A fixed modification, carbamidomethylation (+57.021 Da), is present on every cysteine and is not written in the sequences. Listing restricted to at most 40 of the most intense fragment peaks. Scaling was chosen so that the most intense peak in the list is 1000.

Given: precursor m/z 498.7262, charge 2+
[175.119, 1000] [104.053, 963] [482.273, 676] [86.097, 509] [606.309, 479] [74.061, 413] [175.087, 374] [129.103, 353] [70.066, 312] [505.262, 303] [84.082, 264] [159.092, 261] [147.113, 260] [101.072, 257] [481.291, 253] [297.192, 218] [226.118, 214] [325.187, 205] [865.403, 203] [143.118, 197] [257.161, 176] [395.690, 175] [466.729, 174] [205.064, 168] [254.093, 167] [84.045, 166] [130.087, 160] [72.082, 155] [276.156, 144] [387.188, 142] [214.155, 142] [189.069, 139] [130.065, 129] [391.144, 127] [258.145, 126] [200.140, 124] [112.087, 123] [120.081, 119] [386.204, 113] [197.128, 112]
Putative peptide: M(+15.99)GWTTQEK (probable)
Calculated mass: 995.4382 Da
Mass error: -0.4 ppm
Matched intensity: 46%
Cleavages seen: 5 of 7
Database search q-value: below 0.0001
Observed mass: 995.438 Da
Assigned peaks: immonium M = 104.053; y5 = 606.309; immonium T = 74.061; y1-H2O = 129.103; y4 = 505.262; immonium K-NH3 = 84.082; immonium W = 159.092; y1 = 147.113; immonium Q = 101.072; precursor-CH4SO++ = 466.729; b2 = 205.064; immonium E-H2O = 84.045; y1-NH3 = 130.087; y2 = 276.156; y3-NH3 = 387.188; b3 = 391.144; y2-H2O = 258.145; y3-H2O = 386.204

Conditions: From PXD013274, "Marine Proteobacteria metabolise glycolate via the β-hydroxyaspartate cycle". Taxonomy: Paracoccus denitrificans PD1222. Experimental condition: strain: PD1222; material: cells; time: mid-exponential phase; extract: SDS lysate, tryptic peptides (SP3). Proteolysis was carried out with trypsin. The instrument used was Q Exactive.